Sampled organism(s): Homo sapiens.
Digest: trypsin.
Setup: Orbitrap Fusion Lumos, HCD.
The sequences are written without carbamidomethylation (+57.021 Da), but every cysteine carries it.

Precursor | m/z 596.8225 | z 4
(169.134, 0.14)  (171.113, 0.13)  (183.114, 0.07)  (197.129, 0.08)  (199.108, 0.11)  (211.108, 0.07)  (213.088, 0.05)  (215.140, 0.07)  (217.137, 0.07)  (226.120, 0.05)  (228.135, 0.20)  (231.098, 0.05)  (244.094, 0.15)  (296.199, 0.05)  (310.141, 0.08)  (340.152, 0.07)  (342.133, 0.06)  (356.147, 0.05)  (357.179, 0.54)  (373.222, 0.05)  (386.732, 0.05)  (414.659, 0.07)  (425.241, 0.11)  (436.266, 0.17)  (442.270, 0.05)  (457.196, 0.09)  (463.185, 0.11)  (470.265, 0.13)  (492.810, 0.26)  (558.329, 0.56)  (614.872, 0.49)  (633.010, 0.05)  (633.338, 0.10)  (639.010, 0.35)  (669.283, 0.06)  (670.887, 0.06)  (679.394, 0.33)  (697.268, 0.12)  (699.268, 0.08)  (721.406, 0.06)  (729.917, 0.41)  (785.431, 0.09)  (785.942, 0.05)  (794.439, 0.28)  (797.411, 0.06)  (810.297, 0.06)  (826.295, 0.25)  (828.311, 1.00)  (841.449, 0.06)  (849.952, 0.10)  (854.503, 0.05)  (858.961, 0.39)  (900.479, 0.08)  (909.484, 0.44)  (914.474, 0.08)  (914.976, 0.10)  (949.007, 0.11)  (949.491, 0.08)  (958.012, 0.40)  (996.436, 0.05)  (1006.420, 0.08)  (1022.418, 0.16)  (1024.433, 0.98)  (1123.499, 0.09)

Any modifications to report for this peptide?
None.

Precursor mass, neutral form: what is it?
It comes to 2383.261 Da, via (m/z − 1.00728) × 4.

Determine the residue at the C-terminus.
Arginine, written R.

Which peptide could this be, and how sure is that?
INELPTEETEIMIVQAKGRGR
Probability: 99%
Close rivals: nothing close

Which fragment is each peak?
{"y10++": 558.329, "b3": 357.179, "y11++": 614.872, "y16++": 909.484, "y13++": 729.917, "y17++": 958.012, "y15++": 858.961, "y17+++": 639.010, "y12++": 679.394, "y14++": 794.439, "y9++": 492.810, "b2": 228.135, "y8++": 436.266, "int(NE)": 244.094, "int(PT-CO)": 171.113, "b4": 470.265, "int(PT)": 199.108, "y17-H2O++": 949.007, "y15-H2O++": 849.952, "y14-H2O++": 785.431, "int(PTEE)": 457.196, "y16-H2O++": 900.479, "y17-NH3++": 949.491, "b2-NH3": 211.108, "b3-NH3": 340.152, "y12-NH3++": 670.887, "b7": 797.411, "y13-NH3++": 721.406, "a4": 442.270, "int(TE-H2O)": 213.088, "y7++": 386.732, "int(TE)": 231.098, "y8-NH3": 854.503}

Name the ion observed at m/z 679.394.
At m/z 679.394 the ion is y12++, which denotes the last 12 residues (EIMIVQAKGRGR), charge 2+.

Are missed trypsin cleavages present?
missed=2; after K17 and R19.